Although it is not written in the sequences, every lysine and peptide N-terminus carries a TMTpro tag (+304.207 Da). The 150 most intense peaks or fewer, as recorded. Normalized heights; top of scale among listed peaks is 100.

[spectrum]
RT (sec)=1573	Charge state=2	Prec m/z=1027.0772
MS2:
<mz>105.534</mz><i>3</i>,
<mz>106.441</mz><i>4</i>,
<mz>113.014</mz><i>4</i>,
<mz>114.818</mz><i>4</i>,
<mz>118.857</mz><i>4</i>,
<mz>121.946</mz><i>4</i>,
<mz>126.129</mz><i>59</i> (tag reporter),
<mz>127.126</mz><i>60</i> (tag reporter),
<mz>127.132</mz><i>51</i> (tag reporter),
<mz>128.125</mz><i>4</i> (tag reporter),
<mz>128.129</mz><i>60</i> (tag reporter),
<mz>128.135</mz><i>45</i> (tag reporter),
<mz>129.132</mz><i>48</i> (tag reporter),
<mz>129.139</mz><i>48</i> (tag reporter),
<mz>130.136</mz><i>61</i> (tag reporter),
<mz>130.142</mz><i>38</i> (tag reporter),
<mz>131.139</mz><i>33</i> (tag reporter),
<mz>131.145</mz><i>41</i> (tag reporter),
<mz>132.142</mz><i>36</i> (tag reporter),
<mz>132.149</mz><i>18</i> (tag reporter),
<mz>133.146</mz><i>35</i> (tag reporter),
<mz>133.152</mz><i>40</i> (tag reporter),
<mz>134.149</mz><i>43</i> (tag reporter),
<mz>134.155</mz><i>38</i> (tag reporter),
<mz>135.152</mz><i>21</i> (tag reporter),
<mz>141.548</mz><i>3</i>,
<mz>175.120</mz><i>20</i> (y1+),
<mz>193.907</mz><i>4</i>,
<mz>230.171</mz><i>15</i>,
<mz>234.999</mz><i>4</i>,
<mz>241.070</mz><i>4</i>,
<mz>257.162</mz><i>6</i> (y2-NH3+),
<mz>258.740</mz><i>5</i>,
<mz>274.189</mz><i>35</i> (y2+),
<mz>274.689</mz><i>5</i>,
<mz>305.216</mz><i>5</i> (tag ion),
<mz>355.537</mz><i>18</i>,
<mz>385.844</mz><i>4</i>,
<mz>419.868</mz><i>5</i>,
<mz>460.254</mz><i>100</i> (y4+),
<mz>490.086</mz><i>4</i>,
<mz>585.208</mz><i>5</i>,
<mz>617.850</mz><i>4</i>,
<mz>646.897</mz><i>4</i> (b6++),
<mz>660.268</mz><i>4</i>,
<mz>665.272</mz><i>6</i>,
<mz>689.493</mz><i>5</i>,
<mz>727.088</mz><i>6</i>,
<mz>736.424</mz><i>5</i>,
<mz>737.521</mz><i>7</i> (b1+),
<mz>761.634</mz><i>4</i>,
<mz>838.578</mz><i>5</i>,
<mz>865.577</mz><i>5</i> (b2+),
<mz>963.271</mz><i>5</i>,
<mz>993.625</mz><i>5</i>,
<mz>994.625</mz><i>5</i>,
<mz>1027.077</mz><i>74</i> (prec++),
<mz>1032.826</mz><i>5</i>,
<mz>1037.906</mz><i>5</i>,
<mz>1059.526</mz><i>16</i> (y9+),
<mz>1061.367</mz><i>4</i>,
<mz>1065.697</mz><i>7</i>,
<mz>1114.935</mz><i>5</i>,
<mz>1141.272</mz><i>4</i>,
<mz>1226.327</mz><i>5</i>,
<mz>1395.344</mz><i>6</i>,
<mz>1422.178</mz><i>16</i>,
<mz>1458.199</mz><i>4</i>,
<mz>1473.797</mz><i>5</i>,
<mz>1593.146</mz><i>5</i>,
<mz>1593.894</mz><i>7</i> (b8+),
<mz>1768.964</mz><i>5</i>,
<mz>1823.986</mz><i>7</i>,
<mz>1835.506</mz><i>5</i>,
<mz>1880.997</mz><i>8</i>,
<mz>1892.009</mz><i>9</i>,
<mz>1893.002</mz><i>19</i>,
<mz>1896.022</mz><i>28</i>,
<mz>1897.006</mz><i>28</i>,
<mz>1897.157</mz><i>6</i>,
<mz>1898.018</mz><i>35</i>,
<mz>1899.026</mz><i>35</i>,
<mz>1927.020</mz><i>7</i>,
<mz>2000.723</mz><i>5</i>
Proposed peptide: KQEVQAWDGEVR 0.99
Mods: only the fixed ones
Molecular formula: C78[13C]14H147N21[15N]4O27
Bond coverage: 7 of 11
Source protein: Ubiquitin carboxyl-terminal hydrolase 5 (Usp5, P56399)
Species: Mus musculus
Precursor neutral mass: 2052.140 Da

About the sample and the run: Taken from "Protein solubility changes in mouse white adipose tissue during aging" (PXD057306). organism=Mus musculus. The study examines how protein solubility (the insoluble proteome) changes in mouse white adipose tissue with aging. Soluble and insoluble tissue fractions were labeled with 18-plex TMT, pooled into one mix, and analyzed as a series of basic pH reverse phase fractions. Recorded for this sample: run type: fraction series; material: white adipose tissue; fraction: basic pH reverse phase fraction 26. The digestion used trypsin. The instrument was Q Exactive HF, and the fragmentation method was HCD.